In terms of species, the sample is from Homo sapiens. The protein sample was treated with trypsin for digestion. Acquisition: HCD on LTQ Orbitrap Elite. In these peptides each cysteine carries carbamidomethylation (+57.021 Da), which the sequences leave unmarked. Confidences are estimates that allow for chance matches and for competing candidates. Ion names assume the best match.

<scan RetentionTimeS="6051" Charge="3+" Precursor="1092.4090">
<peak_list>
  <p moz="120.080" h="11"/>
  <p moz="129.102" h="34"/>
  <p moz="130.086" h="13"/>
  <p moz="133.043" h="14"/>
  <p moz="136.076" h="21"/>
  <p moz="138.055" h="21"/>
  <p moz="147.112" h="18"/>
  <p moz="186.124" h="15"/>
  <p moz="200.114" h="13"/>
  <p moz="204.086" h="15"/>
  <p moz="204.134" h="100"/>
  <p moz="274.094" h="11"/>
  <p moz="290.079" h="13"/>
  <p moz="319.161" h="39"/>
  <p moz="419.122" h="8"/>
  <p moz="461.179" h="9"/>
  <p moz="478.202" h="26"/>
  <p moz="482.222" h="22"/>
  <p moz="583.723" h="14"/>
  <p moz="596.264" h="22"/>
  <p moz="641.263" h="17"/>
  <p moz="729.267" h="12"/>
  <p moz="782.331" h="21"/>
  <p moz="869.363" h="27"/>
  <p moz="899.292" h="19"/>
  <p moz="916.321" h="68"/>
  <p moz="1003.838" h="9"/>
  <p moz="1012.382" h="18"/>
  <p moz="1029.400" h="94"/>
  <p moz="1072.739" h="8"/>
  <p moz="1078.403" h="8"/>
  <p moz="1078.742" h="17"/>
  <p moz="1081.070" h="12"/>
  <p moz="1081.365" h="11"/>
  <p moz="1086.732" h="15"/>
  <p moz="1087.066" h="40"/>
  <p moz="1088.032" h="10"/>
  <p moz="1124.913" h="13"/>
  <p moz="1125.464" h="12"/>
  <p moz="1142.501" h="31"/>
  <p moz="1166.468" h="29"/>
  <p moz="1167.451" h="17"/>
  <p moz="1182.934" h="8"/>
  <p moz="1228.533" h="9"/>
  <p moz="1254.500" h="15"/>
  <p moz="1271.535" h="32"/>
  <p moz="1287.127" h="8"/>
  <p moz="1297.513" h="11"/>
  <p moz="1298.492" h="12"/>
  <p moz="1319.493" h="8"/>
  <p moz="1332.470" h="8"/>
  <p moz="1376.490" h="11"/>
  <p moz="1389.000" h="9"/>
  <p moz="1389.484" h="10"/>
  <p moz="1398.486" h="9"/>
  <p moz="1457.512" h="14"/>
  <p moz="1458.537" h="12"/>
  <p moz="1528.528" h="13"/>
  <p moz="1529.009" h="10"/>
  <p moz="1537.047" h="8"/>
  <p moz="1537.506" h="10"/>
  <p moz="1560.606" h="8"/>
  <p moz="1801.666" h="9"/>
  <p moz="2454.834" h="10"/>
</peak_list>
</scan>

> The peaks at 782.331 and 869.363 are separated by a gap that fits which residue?
The interval measures 87.032 and matches serine (S), residue mass 87.032.

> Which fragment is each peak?
y1-H2O at 129.102 | y1-NH3 at 130.086 | imm(C(cam)) at 133.043 | imm(Y) at 136.076 | y1 at 147.112 | y2-H2O at 186.124 | b1 at 200.114 | y2 at 204.134 | int. EC at 290.079 | y3 at 319.161 | int. ECE at 419.122 | b3-NH3 at 461.179 | b3 at 478.202 | y4 at 482.222 | y10^2+ at 583.723 | y5 at 596.264 | b4 at 641.263 | y12^2+ at 729.267 | y7 at 782.331 | y8 at 869.363 | b6-NH3 at 899.292 | b6 at 916.321 | b7-NH3 at 1012.382 | b7 at 1029.400 | prec-NH3^3+ at 1086.732 | prec-NH3^3+ iso1 at 1087.066 | b8-NH3 at 1125.464 | b8 at 1142.501 | y10 at 1166.468 | b9-NH3 at 1254.500 | b9 at 1271.535 | y11 at 1297.513 | b21-NH3^2+ at 1389.000 | y12 at 1457.512 | b11 at 1560.606 | b13-NH3 at 1801.666

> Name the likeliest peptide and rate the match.
[Carbamyl]-RYDYCDILECEEECMHCSGENYDGK
Estimated probability: 90%
Could also be: none

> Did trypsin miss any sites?
The enzyme failed to cut after R1, giving a count of 1.

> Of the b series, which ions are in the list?
b1, b3, b4, b6, b7, b8, b9 and b11.

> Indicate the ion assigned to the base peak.
You are looking at y2 at m/z 204.134, which corresponds to the last 2 residues (GK), charge 1+.

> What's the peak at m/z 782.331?
The peak at m/z 782.331 is assigned to y7, which represents the last 7 residues (GENYDGK), charge 1+.